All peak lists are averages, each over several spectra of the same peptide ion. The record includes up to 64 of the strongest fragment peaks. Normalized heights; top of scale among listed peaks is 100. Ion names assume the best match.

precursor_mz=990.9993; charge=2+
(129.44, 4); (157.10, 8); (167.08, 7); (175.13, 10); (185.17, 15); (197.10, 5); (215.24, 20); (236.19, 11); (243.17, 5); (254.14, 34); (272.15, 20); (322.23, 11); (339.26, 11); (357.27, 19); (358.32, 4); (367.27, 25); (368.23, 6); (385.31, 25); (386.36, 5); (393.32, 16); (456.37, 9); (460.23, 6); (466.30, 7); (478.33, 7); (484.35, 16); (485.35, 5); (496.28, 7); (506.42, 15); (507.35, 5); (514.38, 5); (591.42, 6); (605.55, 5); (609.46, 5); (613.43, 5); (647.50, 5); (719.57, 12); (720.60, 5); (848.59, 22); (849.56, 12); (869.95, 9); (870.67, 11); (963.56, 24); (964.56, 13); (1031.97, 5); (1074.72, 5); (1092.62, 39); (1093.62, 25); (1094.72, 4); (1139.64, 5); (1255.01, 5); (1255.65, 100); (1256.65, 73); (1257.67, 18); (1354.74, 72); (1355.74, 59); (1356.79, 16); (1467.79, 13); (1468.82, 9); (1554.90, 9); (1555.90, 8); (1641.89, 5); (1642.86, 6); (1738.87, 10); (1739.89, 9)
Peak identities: 157.10 = y1-H2O | 175.13 = y1 | 215.24 = a2 | 243.17 = b2 | 322.23 = y2 or b3-H2O | 393.32 = y3 | 496.28 = b5-H2O | 506.42 = y4 | 507.35 = y4 M+1 | 514.38 = b5 | 605.55 = y5 | 609.46 = b6-H2O | 719.57 = y6 | 720.60 = y6 M+1 | 848.59 = y7 | 849.56 = y7 M+1 | 869.95 = y15^2 | 963.56 = y8 | 964.56 = y8 M+1 | 1074.72 = y9-H2O | 1092.62 = y9 | 1093.62 = y9 M+1 | 1255.65 = y10 | 1256.65 = y10 M+1 | 1354.74 = y11 | 1355.74 = y11 M+1 | 1467.79 = y12 | 1468.82 = y12 M+1 | 1554.90 = y13 | 1555.90 = y13 M+1 | 1738.87 = y15 | 1739.89 = y15 M+1
Candidate: EIPSSIVYEDENVLAFR, probability 99%
Formula: C89H137N21O30; Calculated mass: 1979.9840 Da; Bonds covered: 13 of 16; Order not shown by the fragments: E1-I2, P3-S4, A15-F16

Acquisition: Sampled organism(s): Zea mays. For these spectra the fragmentation method was HCD. Fragment masses are of low resolution, good to about 0.5 m/z.